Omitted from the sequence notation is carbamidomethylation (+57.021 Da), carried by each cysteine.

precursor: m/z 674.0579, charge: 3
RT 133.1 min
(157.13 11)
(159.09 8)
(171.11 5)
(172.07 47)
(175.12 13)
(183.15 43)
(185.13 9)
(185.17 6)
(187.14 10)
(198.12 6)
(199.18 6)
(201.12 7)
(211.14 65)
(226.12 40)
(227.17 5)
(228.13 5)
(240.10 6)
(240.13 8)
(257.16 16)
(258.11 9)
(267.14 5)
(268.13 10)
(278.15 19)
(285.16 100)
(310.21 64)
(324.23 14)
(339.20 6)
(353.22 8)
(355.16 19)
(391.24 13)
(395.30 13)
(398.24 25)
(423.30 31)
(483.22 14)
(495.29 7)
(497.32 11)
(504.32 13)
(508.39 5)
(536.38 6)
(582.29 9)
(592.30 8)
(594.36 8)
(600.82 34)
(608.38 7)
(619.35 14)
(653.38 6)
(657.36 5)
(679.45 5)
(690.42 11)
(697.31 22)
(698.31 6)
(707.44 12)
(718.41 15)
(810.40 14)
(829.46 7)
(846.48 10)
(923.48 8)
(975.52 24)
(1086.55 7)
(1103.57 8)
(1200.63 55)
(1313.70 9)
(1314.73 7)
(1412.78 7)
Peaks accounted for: 278.15 y2, 391.24 y3, 504.32 y4, 619.35 y5, 718.41 y6, 846.48 y7, 975.52 y8, 1103.57 y9, 1200.63 y10, 600.82 y10(2+), 1313.70 y11, 657.36 y11(2+), 1412.78 y12, 172.07 b2, 285.16 b3, 398.24 b4, 495.29 b5, 608.38 b6, 707.44 b7, 829.46 y7-NH3, 1086.55 y9-NH3, 592.30 y10-NH3(2+), 267.14 b3-H2O, 268.13 b3-NH3, 690.42 b7-NH3, 257.16 a3, 679.45 a7, 171.11 int(GI), 183.15 int(LP-CO), 198.12 int(PQ-CO), 199.18 int(IL-CO), 211.14 int(LP), 226.12 int(PQ), 227.17 int(IL), 228.13 int(QV), 240.10 int(QE-H2O), 258.11 int(QE), 310.21 int(PIV), 324.23 int(ILP), 339.20 int(LPQ), 355.16 int(PQE), 423.30 int(LPIV), 483.22 int(PQEQ), 582.29 int(PQEQV), 697.31 int(PQEQVD)
First choice: NGILPIVLPQEQVDILMK - 0.65 or NGILPIVLPQEQVDLLMK - 0.35
Precursor neutral mass: 2019.152 Da

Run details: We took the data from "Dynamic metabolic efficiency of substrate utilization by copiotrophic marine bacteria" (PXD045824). Species in the dataset: Alteromonas macleodii and Ruegeria pomeroyi DSS-3. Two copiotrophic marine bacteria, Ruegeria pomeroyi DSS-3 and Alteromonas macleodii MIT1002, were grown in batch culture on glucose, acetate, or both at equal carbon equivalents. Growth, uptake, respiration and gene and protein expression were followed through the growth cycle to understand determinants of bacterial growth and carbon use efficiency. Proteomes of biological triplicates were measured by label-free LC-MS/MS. Protein extracts, tryptic digest; trap and C18 Reprosil-Gold nanoLC column, 190 min formic acid/acetonitrile gradient; Orbitrap Fusion, orbitrap MS1 at 240000 resolution, data-dependent ion-trap MS/MS, label-free. Sample details: strain: DSS-3; material: cells; medium: glucose + acetate. Proteolysis: trypsin. Analysis was carried out on Orbitrap Fusion.